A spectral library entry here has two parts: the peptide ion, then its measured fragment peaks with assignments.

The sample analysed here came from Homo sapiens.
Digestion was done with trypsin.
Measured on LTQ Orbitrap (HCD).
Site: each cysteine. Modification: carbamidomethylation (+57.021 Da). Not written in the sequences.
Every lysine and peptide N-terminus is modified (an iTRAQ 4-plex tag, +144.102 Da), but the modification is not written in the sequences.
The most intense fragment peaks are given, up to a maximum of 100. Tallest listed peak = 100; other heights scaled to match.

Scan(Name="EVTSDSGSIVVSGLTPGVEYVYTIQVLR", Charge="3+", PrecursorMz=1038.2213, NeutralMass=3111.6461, mz=[110.07, 119.05, 120.08, 125.07, 126.05, 127.05, 127.09, 129.10, 130.05, 132.08, 136.08, 143.12, 145.06, 145.11, 155.08, 155.12, 157.10, 158.09, 159.09, 163.12, 167.08, 167.09, 169.10, 175.12, 181.10, 187.07, 187.11, 197.13, 199.11, 209.09, 211.11, 214.08, 215.14, 217.13, 226.12, 226.15, 227.10, 243.19, 247.11, 254.15, 256.13, 257.58, 265.12, 272.16, 274.15, 291.21, 327.22, 329.66, 331.32, 337.19, 341.18, 359.19, 373.22, 383.19, 385.57, 387.27, 392.68, 402.25, 428.48, 430.24, 445.21, 456.26, 458.26, 462.24, 474.27, 497.32, 501.75, 515.33, 517.28, 518.26, 525.28, 540.99, 543.29, 546.25, 551.28, 580.80, 584.33, 593.14, 618.33, 628.41, 676.33, 729.46, 745.35, 763.36, 769.92, 780.61, 801.35, 802.37, 820.38, 889.40, 892.52, 907.41, 953.12, 1001.51, 1002.48, 1020.50, 1059.38, 1065.35, 1120.56, 1581.05], RelativeIntensity=[17, 11, 47, 11, 10, 10, 24, 27, 17, 17, 66, 15, 14, 37, 92, 12, 10, 12, 11, 11, 14, 15, 11, 20, 16, 13, 9, 14, 16, 11, 12, 12, 16, 11, 25, 27, 13, 10, 14, 55, 13, 10, 15, 12, 47, 25, 10, 10, 11, 20, 14, 16, 40, 21, 10, 18, 11, 12, 13, 15, 12, 40, 11, 21, 18, 12, 12, 51, 10, 16, 11, 10, 9, 15, 10, 9, 10, 10, 11, 23, 92, 29, 15, 26, 12, 9, 10, 17, 16, 100, 25, 26, 10, 11, 20, 21, 13, 11, 10, 10], ann=["", "", "", "", "", "", "", "", "", "", "imm. Y", "", "", "intact tag", "", "", "", "y1-NH3", "", "", "", "", "", "y1", "", "", "", "", "", "", "", "", "", "", "", "", "", "", "", "int. PGV", "int. TPG", "", "", "int. GLT", "b1", "", "", "", "", "", "", "int. SGLT", "b2", "int. PGVE", "", "y3", "", "", "", "", "", "b3-H2O", "", "", "b3", "y4-H2O", "", "y4", "", "", "", "", "b4-H2O", "int. PGVEY", "", "", "", "", "", "y5", "b5", "y6", "b6-H2O", "b6", "", "", "", "b7-H2O", "b7", "b8-H2O", "y7", "b8", "", "", "b9-H2O", "b9", "", "", "", ""])
Est. probability: 0.99